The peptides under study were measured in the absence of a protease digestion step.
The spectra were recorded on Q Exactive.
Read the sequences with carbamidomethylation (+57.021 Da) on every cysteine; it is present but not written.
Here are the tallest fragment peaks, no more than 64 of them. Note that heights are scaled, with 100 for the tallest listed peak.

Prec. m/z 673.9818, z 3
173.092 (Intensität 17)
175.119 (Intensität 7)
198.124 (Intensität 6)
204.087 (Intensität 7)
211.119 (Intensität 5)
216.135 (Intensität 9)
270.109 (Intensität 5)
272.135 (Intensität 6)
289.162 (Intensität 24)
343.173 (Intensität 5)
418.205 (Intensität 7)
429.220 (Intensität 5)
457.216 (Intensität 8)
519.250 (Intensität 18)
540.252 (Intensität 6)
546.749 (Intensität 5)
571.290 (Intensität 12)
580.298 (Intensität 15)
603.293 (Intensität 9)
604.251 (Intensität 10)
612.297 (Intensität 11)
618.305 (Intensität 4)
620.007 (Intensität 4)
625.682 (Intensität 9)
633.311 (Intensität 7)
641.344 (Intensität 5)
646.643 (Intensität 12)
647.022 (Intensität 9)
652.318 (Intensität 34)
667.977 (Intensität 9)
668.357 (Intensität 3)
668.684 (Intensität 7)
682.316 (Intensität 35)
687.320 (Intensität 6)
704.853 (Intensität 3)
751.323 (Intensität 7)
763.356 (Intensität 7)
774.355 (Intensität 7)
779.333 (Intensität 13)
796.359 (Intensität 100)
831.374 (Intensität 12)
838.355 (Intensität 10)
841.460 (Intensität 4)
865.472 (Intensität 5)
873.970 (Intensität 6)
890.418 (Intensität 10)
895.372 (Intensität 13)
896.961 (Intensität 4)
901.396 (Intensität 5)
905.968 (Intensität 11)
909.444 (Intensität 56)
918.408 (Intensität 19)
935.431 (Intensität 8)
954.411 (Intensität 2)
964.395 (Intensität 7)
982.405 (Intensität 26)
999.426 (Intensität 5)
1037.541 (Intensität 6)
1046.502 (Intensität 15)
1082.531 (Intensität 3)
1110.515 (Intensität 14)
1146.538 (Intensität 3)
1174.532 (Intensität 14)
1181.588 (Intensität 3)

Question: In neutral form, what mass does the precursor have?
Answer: 2018.924 Da. Working: subtract the proton mass 1.00728 from the m/z, then multiply by 3.

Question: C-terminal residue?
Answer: R, that is, arginine.

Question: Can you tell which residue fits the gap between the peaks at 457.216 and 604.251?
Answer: It works out to 147.035, which fits methionine (M) with oxidation (residue mass 147.035).

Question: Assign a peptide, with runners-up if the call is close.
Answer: ARDNM(+15.99)FSGSKINYTEDR [99%]

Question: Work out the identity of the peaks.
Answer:
175.119	y_1
343.173	b_3
457.216	b_4
604.251	b_5
751.323	b_6
838.355	b_7
895.372	b_8
982.405	b_9
612.297	b_11(2+)
272.135	y_2-H2O
779.333	y_6-H2O
211.119	b_2-NH3
540.252	b_5-CH4SO
687.320	b_6-CH4SO
774.355	b_7-CH4SO
831.374	b_8-CH4SO
918.408	b_9-CH4SO
964.395	b_9-H2O
1046.502	b_10-CH4SO
546.749	b_10-H2O(2+)
603.293	b_11-H2O(2+)
429.220	a_4
954.411	a_9
667.977	p-H2O(3+)